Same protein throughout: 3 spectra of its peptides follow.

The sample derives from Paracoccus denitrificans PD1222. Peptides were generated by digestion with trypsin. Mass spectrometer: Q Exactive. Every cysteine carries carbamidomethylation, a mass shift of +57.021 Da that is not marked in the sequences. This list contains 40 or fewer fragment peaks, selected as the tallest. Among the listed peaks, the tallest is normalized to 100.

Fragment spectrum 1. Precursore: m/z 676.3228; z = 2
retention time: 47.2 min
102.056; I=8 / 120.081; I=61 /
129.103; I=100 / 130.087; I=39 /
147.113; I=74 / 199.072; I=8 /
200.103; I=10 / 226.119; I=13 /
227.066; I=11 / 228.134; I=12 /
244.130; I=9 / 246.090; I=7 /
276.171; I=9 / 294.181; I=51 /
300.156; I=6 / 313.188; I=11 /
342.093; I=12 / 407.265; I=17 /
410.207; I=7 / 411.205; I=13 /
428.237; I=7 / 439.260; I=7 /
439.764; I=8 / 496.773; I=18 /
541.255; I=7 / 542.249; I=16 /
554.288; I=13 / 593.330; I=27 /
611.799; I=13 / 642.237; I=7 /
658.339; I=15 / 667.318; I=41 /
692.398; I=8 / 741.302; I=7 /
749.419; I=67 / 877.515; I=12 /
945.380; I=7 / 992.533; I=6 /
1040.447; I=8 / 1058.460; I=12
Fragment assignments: y1+ 147.113; y2+ 294.181; y3+ 407.265; y5+ 593.330; y6+ 692.398; y7+ 749.419; y8+ 877.515; y8++ 439.260; y9+ 992.533; y9++ 496.773; y10++ 554.288; y11++ 611.799; b9+ 945.380; b10+ 1058.460; y1-H2O+ 129.103; y1-NH3+ 130.087; y2-H2O+ 276.171; b2-H2O+ 227.066; b3-H2O+ 342.093; b6-H2O+ 642.237; b7-H2O+ 741.302; b10-H2O+ 1040.447; a1+ 102.056; precursor-H2O++ 667.318; DK internal 244.130; GEL internal 300.156; imm F 120.081
ID: EDDDKGVGELFK (confidence 99%)

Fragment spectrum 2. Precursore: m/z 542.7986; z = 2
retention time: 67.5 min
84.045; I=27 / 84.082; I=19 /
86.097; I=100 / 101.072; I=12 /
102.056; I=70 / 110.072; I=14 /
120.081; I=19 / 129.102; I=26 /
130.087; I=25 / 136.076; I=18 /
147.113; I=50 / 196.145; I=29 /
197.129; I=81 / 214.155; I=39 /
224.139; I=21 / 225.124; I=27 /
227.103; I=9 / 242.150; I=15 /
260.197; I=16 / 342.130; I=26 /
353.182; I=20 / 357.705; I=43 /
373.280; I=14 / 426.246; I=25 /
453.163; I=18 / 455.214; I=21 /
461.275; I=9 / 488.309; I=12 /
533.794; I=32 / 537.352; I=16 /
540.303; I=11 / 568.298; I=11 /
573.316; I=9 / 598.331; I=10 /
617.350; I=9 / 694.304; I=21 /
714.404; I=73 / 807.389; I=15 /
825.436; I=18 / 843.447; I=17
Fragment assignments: y1+ 147.113; y2+ 260.197; y3+ 373.280; y4+ 488.309; y5+ 617.350; y6+ 714.404; y6++ 357.705; y7+ 843.447; b2+ 242.150; y1-H2O+ 129.102; y1-NH3+ 130.087; y7-H2O+ 825.436; b2-H2O+ 224.139; b2-NH3+ 225.124; b3-H2O+ 353.182; b6-H2O+ 694.304; b7-H2O+ 807.389; a1+ 101.072; a2+ 214.155; precursor-H2O++ 533.794; EP internal 227.103; PED internal 342.130; PEDL internal 455.214; PEDLL internal 568.298; imm E-H2O 84.045; imm K-NH3 84.082; imm L/I 86.097; imm E 102.056
ID: QLEPEDLLK (confidence 99%)

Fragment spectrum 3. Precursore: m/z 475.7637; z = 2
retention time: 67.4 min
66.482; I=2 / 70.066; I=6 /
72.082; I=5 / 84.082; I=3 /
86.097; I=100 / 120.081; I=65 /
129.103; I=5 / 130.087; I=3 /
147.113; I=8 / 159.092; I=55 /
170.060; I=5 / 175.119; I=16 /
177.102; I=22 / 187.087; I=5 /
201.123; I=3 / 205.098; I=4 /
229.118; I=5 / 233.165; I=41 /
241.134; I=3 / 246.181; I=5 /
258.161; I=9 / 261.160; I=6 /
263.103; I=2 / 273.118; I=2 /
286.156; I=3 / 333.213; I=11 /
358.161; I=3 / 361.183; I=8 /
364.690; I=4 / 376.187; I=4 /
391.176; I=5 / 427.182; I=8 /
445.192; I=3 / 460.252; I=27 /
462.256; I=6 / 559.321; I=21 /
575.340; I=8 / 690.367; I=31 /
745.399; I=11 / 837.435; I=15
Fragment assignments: y1+ 147.113; y2+ 246.181; y3+ 333.213; y4+ 462.256; y5+ 575.340; y6+ 690.367; y7+ 837.435; b2+ 261.160; b3+ 376.187; y1-H2O+ 129.103; y1-NH3+ 130.087; a2+ 233.165; DL-CO internal 201.123; DL internal 229.118; FD internal 263.103; DLE internal 358.161; DLES internal 445.192; imm V 72.082; imm K-NH3 84.082; imm L/I 86.097; imm F 120.081
ID: LFDLESVK (confidence 99%)
Further peaks fit a co-eluting peptide: GFWVVADR (2+), giving y1+ 175.119; b2+ 205.098; y3+ 361.183; b3+ 391.176; y4+ 460.252; y5+ 559.321; y6+ 745.399

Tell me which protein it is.
ATP-dependent Clp protease ATP-binding subunit ClpX (clpX, A1B1H7).

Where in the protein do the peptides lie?
EDDDKGVGELFK (273-284), QLEPEDLLK (285-293), LFDLESVK (336-343).

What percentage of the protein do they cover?
Coverage 7% (29/421 residues).